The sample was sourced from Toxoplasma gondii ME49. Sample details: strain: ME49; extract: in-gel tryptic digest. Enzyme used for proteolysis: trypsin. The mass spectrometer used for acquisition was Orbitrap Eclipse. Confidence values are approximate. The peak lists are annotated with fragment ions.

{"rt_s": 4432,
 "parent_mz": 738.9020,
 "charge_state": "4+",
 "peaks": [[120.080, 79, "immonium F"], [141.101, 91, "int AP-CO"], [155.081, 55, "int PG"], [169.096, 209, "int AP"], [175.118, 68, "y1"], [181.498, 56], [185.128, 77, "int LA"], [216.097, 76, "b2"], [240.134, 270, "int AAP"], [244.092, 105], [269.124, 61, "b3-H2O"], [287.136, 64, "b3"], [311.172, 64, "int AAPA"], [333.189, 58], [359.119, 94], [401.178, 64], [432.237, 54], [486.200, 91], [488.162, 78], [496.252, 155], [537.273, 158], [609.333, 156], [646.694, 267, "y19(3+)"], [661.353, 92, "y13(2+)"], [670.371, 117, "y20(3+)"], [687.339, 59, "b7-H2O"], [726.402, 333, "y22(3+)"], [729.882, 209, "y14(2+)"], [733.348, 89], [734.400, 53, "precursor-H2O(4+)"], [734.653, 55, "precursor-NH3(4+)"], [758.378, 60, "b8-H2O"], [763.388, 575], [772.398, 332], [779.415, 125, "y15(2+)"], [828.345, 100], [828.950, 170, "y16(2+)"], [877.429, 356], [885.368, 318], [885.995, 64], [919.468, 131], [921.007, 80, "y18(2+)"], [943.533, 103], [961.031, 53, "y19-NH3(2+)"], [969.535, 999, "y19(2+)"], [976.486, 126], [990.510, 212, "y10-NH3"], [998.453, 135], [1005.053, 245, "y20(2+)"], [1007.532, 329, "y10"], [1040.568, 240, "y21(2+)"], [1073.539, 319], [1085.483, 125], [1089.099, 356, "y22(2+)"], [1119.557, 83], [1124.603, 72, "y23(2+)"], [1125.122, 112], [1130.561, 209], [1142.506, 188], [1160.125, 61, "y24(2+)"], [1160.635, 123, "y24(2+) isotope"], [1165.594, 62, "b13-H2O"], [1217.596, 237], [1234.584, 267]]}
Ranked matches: {"QSASFLAAPAAPAIVVHQVSPAPGAGERPR": "99%"}
Molecular formula: C131H210N40O38; Calculated mass: 2951.5730 Da; Share of listed intensity explained: 53%; Bond coverage: 15 of 29; Protein match: Tyrosine kinase-like (TKL) protein (TGME49_301270, A0A125YK18); Protein positions: 1189-1218; Taxon: Toxoplasma gondii; Measured neutral mass: 2951.579 Da; Stretches of unproven order: Q1-S2, S4-L6, A13-I14, Q18-S20, P21-P29
Probably mixed in: REDGPGSEGLSGPGFYLYTGR (3+), giving 333.19: y3, 401.18: b3, 496.25: y4, 609.33: y5, 772.40: y6, 828.35: b8, 885.37: b9, 919.47: y7, 976.49: y8, 998.45: b10, 1073.54: y9, 1085.48: b11, 1130.56: y10, 1142.51: b12, 1217.60: y11